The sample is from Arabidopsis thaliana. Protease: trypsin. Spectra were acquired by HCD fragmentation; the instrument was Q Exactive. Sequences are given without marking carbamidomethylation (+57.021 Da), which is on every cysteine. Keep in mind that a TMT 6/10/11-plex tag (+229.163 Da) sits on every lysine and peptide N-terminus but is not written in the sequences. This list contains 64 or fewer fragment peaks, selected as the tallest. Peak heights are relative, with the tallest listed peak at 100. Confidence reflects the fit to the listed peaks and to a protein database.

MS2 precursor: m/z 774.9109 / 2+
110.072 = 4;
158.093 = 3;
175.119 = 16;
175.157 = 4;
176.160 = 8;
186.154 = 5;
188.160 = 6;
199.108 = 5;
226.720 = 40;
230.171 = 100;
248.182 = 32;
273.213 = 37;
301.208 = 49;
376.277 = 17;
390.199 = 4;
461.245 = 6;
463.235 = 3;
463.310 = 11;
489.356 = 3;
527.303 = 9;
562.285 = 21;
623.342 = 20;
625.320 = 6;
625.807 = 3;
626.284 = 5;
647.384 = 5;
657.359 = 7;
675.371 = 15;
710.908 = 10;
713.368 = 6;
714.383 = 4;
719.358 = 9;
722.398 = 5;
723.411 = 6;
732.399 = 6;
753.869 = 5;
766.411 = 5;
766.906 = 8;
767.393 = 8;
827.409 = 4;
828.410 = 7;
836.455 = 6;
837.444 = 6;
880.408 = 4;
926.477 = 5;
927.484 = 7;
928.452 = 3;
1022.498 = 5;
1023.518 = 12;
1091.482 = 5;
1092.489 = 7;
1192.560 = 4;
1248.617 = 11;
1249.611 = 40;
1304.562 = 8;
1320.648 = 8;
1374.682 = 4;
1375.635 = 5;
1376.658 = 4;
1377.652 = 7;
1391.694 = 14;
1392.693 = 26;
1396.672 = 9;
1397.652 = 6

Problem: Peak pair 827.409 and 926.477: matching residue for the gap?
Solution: The match is valine (V): gap 99.068, residue mass 99.068.

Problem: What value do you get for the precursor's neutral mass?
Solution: Result 1547.807 Da; calc: (m/z − 1.00728) × 2.

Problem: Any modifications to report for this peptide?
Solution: No modifications to list.

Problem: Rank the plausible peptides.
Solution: APEGENVCSK
Confidence: 90%

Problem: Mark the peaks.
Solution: cleaved tag at 230.17 | a1 at 273.21 | b1 at 301.21 | y1 at 376.28 | y2 at 463.31 | b3 at 527.30 | y3 at 623.34 | PEGENV internal at 626.28 | b5 at 713.37 | b5 iso1 at 714.38 | y4 at 722.40 | precursor-17^2+ at 766.41 | precursor-17^2+ iso1 at 766.91 | b6 at 827.41 | y5 at 836.46 | b7 at 926.48 | y7 at 1022.50 | y9 at 1248.62

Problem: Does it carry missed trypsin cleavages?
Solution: Missed cleavages: none.

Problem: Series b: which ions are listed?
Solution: b1, b3, b5, b6 and b7.

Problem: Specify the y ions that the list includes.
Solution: y1, y2, y3, y4, y5, y7 and y9.

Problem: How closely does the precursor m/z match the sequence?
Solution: The m/z should be 774.9082 in theory, so the error is +3.4 ppm.